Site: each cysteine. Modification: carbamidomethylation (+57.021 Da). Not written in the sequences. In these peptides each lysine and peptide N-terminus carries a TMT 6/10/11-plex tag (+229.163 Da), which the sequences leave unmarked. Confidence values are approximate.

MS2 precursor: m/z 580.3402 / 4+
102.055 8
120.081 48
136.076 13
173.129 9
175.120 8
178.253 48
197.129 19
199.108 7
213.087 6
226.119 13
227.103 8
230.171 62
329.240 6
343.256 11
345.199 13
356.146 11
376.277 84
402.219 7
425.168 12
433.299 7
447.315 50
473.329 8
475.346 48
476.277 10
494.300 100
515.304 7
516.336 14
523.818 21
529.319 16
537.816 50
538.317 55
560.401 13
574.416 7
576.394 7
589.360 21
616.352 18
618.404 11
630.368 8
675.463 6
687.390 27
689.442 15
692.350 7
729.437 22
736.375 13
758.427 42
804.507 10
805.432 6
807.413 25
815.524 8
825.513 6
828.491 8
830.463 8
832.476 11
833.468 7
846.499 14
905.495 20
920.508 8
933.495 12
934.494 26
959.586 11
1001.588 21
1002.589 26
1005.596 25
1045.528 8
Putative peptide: VM(+15.99)LIGSLPEESIETVVK (secure, 99%)
Mods: oxidation on M2
Elemental formula: C98[13C]8H182N20[15N]2O32S
Monoisotopic mass: 2317.3220 Da
Error: +4.2 ppm
Intensity explained: 32%
Cleavages seen: 10 of 16
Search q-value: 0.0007
Protein: Alanine racemase (Dhaf_1342, B8G280)
Position in protein: 79-95
Species: Desulfitobacterium hafniense
Measured neutral mass: 2317.332 Da
Stretches of unproven order: I4-S6, P8-I12
Annotation: 102.055 (immonium E), 230.171 (tag ion), 329.240 (b1), 356.146 (int PEE), 376.277 (y1), 475.346 (y2), 476.277 (b2), 494.300 (y7-NH3(2+)), 574.416 (y3), 589.360 (b3), 675.463 (y4), 804.507 (y5), 828.491 (b6-H2O), 846.499 (b6), 959.586 (b7)

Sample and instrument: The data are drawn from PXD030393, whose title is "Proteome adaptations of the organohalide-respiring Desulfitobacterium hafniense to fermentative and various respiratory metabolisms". organism=Desulfitobacterium hafniense DCB-2. Experimental condition: strain: DCB-2; material: cells; extract: OFF-Gel peptide fraction; fraction: 01. Proteolysis was carried out with trypsin. Spectra were acquired by HCD fragmentation; the instrument was Orbitrap Fusion Lumos.